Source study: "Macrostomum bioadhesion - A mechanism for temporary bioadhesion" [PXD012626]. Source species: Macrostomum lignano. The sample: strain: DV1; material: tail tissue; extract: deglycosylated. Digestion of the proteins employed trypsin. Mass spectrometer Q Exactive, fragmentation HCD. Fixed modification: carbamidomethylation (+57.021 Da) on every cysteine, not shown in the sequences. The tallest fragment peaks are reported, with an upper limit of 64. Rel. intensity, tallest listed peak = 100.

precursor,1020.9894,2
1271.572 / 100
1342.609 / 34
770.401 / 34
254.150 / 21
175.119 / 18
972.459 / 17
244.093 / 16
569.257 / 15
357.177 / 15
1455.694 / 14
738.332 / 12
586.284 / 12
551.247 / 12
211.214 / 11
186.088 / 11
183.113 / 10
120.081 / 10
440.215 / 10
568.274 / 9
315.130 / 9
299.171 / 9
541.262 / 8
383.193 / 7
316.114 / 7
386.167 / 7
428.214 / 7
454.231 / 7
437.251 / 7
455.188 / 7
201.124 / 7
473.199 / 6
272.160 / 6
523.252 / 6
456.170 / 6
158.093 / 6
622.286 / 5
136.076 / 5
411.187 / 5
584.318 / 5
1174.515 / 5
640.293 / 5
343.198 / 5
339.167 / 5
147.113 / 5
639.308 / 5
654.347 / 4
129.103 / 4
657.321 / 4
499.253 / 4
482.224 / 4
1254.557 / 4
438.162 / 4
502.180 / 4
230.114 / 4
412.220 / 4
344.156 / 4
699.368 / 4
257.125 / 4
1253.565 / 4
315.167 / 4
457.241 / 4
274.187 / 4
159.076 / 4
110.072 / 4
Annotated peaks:
y1 +R: 175.119
y2 +V: 274.187
y3 +Y: 437.251
y4 +F: 584.318
y7 +SDW: 972.459
y9 +SD: 1174.515
y11 +AP: 1342.609
y12 +L: 1455.694
b2 +LS: 201.124
b3 +A: 272.160
b4 +A: 343.198
b5 +N: 457.241
b6 +E: 586.284
b7 +L: 699.368
b8 +A: 770.401
b13: 1271.572
y1-NH3: 158.093
b2-H2O: 183.113
b3-H2O: 254.150
b5-NH3: 440.215
b6-H2O: 568.274
b6-NH3: 569.257
b13-H2O: 1253.565
b13-NH3: 1254.557
int. SA: 159.076
int. AN: 186.088
int. SAA: 230.114
int. NE: 244.093
int. AAN: 257.125
int. ANE: 315.130
int. NEL-H2O: 339.167
int. SAAN: 344.156
int. NEL: 357.177
int. AANE: 386.167
int. ANEL: 428.214
int. PSDSD: 502.180
F immonium: 120.081
Y immonium: 136.076
Peptide: LSAANELAPSDSDWFYVR
How sure: 0.99
Modifications: none | Formula: C92H133N23O30 | Theoretical neutral mass: 2039.9589 Da | Error: +2.6 ppm | Matched intensity: 74% | Bonds covered: 14 of 17 | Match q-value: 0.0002 | Observed mass: 2039.964 Da | Order taken from the database: L1-S2, S10-D11, S12-D13